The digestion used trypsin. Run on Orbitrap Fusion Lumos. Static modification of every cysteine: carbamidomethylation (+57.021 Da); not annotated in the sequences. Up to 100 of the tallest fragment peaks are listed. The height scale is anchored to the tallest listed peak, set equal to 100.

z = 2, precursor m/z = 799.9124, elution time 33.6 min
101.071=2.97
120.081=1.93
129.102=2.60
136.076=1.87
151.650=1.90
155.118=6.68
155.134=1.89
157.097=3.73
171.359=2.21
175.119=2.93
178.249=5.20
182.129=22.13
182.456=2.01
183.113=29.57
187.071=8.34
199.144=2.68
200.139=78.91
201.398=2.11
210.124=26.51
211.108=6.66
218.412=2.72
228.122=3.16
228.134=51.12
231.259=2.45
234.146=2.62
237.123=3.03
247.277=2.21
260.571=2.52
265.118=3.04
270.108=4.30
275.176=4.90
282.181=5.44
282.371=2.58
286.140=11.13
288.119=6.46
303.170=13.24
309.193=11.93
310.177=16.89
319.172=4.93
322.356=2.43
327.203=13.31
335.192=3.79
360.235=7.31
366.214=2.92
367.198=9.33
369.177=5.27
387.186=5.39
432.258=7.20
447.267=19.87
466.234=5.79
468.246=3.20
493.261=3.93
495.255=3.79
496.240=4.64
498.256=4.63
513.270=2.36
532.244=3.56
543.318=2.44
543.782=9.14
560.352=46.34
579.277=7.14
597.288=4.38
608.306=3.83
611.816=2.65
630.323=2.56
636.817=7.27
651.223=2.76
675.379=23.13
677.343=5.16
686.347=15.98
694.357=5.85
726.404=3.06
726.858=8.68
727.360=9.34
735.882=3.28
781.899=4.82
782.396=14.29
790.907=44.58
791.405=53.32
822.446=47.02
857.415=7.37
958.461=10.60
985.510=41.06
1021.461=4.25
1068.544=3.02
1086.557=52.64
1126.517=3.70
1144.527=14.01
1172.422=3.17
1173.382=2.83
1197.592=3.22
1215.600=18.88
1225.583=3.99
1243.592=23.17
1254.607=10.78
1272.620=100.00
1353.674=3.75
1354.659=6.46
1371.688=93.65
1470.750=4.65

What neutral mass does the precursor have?
1597.810 Da = 2 × (m/z − 1.00728).

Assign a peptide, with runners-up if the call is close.
QVVGETYFDLSGRK 99%

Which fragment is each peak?
a1 at 101.07, imm(F) at 120.08, y1-H2O at 129.10, imm(Y) at 136.08, internal VG at 157.10, internal GE at 187.07, internal VV at 199.14, a2 at 200.14, b2-H2O at 210.12, b2-NH3 at 211.11, b2 at 228.13, internal TY-CO at 237.12, internal TY at 265.12, internal GET-H2O at 270.11, internal VGE at 286.14, internal GET at 288.12, b3-H2O at 309.19, b3-NH3 at 310.18, b3 at 327.20, y3 at 360.24, b4-H2O at 366.21, b4-NH3 at 367.20, internal VGET at 387.19, y4 at 447.27, y8++ at 493.26, b5-H2O at 495.26, b5-NH3 at 496.24, b5 at 513.27, y9++ at 543.78, y5 at 560.35, b6-NH3 at 597.29, y10++ at 608.31, y11++ at 636.82, y6 at 675.38, y12-H2O++ at 677.34, y12++ at 686.35, b13++ at 726.86, b13++ 13C at 727.36, y13++ at 735.88, precursor-H2O++ at 790.91, precursor-NH3++ at 791.41, y7 at 822.45, y8 at 985.51, b9-H2O at 1021.46, y9-H2O at 1068.54, y9 at 1086.56, y10-H2O at 1197.59, y10 at 1215.60, y11-H2O at 1254.61, y11 at 1272.62, y12-H2O at 1353.67, y12-NH3 at 1354.66, y12 at 1371.69, y13 at 1470.75

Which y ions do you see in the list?
y3, y4, y5, y6, y7, y8, y9, y10, y11, y12 and y13.

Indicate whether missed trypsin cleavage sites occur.
The peptide has 1, after R13.